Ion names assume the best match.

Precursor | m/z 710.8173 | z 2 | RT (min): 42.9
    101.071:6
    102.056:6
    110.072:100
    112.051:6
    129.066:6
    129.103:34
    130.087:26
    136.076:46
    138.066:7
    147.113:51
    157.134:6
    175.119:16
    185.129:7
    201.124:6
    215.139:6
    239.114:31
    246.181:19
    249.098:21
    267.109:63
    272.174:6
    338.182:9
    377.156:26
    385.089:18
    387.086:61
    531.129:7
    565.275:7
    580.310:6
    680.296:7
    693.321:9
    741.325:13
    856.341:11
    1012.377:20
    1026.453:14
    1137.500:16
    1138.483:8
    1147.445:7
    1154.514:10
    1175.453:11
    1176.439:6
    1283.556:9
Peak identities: nothing assigned
Ranking: none found

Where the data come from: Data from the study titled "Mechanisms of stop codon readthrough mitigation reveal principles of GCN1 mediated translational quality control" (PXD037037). Organisms in this study: Caenorhabditis elegans and Homo sapiens. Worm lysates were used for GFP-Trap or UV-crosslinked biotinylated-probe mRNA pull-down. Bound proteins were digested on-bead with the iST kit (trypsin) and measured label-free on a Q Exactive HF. Digest: trypsin. Measured on Q Exactive HF (HCD).